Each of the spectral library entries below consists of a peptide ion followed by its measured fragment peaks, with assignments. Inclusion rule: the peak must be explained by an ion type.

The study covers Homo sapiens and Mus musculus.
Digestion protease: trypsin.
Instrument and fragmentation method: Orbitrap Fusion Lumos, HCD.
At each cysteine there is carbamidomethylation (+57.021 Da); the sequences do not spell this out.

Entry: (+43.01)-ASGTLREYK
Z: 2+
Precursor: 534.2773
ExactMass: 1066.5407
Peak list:
	m=147.113 i=465 "y1"
	m=159.076 i=131 "int GT"
	m=241.093 i=116 "b3-H2O"
	m=292.165 i=111 "y2-H2O"
	m=310.176 i=734 "y2"
	m=433.740 i=257 "y7^2"
	m=468.250 i=124 "y8-H2O^2"
	m=477.256 i=775 "y8^2"
	m=525.271 i=355 "precursor-H2O^2"
	m=525.765 i=415 "precursor-NH3^2"
	m=595.319 i=144 "y4"
	m=708.403 i=314 "y5"
	m=730.384 i=233 "a7"
	m=741.354 i=135 "b7-NH3"
	m=758.378 i=670 "b7"
	m=809.451 i=265 "y6"
	m=848.460 i=140 "y7-H2O"
	m=866.472 i=769 "y7"
	m=893.447 i=137 "a8"
	m=921.441 i=296 "b8"
	m=935.492 i=178 "y8-H2O"
	m=936.481 i=98 "y8-NH3"
	m=953.504 i=999 "y8"
How sure: very likely

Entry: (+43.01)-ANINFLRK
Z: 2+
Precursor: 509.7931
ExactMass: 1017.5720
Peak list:
	m=147.113 i=124 "y1"
	m=200.139 i=72 "int NI-CO"
	m=228.134 i=35 "int NI"
	m=229.093 i=275 "b2"
	m=303.214 i=78 "y2"
	m=314.182 i=97 "a3"
	m=339.208 i=35 "y5^2"
	m=342.177 i=102 "b3"
	m=395.750 i=138 "y6^2"
	m=416.298 i=90 "y3"
	m=444.259 i=59 "y7-NH3^2"
	m=452.772 i=215 "y7^2"
	m=488.290 i=445 "int INFL"
	m=501.280 i=221 "precursor-NH3^2"
	m=531.304 i=37 "int NFLR"
	m=563.366 i=245 "y4"
	m=660.382 i=165 "y5-NH3"
	m=677.409 i=999 "y5"
	m=773.466 i=44 "y6-NH3"
	m=790.492 i=308 "y6"
	m=872.470 i=36 "b7"
	m=887.508 i=81 "y7-NH3"
	m=904.534 i=164 "y7"
How sure: very likely